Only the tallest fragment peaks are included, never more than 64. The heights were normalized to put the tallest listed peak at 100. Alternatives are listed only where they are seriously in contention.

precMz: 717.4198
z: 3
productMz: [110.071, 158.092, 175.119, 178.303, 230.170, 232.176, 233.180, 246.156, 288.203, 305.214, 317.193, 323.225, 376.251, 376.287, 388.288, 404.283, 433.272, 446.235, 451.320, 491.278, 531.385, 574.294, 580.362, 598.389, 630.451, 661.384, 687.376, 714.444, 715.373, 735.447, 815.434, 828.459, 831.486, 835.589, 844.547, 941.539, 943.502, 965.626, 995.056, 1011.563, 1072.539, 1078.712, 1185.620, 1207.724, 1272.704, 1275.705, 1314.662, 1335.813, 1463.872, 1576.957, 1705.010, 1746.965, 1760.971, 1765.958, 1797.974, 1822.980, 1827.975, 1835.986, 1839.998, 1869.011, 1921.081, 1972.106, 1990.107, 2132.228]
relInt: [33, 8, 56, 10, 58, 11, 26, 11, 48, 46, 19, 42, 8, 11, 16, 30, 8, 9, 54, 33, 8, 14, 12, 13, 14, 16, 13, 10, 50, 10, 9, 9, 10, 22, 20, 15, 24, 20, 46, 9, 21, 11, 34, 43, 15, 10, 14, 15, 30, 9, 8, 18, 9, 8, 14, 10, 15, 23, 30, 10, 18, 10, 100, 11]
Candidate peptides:
* [+304.2071]-VK[+304.2071]ELEQQLQEAAR	99%
PTMs: a TMTpro tag on the N-terminus and a TMTpro tag on K2
Chemical formula: C81[13C]14H162N22[15N]4O29
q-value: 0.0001
Source protein: Pleckstrin homology-like domain family B member 1 (Phldb1, Q6PDH0)
Residues whose order the peaks leave open: none
Peak annotations:
158.092: y(1)-NH3
175.119: y(1)
246.156: y(2)
305.214: intact tag
317.193: y(3)
376.287: a(1)
404.283: b(1)
446.235: y(4)
574.294: y(5)
687.376: y(6)
815.434: y(7)
943.502: y(8)
965.626: b(3)
1072.539: y(9)
1078.712: b(4)
1185.620: y(10)
1314.662: y(11)
1335.813: b(6)
1463.872: b(7)
1576.957: b(8)
1705.010: b(9)
1746.965: y(12)

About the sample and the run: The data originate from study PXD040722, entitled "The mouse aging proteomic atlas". Sample origin: Mus musculus. Sample details: strain: C57BL/6J; genotype: wild type; mixed in run: ages 6, 15, 24 and 30 months. Proteins were digested with trypsin. Spectra were acquired on Orbitrap Fusion Lumos.